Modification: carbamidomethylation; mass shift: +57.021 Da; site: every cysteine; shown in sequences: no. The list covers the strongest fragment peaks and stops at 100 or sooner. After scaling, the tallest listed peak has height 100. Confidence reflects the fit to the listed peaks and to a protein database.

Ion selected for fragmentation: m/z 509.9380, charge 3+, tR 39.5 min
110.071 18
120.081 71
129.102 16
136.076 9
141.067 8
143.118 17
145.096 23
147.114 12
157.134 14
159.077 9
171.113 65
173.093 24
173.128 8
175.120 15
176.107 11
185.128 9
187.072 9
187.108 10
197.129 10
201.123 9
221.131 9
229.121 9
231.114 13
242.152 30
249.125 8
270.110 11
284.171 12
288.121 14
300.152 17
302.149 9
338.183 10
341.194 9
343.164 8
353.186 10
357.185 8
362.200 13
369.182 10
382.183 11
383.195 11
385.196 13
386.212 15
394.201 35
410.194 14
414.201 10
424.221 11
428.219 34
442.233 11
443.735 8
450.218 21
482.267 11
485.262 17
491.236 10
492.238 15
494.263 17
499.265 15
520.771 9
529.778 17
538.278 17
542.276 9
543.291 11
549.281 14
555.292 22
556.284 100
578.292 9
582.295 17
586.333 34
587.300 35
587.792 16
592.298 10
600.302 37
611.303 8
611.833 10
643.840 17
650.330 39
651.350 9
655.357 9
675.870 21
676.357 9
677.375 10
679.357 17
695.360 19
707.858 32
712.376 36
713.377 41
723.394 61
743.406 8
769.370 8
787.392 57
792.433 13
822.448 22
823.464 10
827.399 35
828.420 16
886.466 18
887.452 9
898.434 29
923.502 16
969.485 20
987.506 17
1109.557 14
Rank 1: LGALDATVHTVM[+15.9949]AGR 0.99
Molecular formula: C64H110N20O21S | Theoretical neutral mass: 1526.7875 Da | Cleavages seen: 12 of 14 | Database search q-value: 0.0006 | Residues the ladder does not order: M12-G14
Matched peaks:
H immonium 110.071
a2 143.118
b2 171.113
y1 175.120
b3 242.152
int(DAT-H2O) 270.110
int(DAT) 288.121
int(TVH) 338.183
y7-CH4SO^2 362.200
y7-H2O^2 385.196
y7^2 394.201
y8^2 443.735
y4 450.218
y9-H2O^2 485.262
y9^2 494.263
y10-H2O^2 520.771
y10^2 529.778
y5 549.281
y11-CH4SO^2 555.292
y11-H2O^2 578.292
y6-CH4SO 586.333
y11^2 587.300
y12-CH4SO^2 611.833
y12^2 643.840
y6 650.330
y13^2 679.357
y14^2 707.858
b8-H2O 723.394
y7-H2O 769.370
y7 787.392
y8 886.466
y9-H2O 969.485
y9 987.506

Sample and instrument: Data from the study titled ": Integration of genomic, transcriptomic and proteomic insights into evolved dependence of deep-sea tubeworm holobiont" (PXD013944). Recorded for this sample: organism: Paraescarpia echinospica with endosymbiont; material: trophosome; setting: deep-sea cold seep. Proteins were cut into peptides with trypsin. The mass spectrometer used for acquisition was LTQ Orbitrap.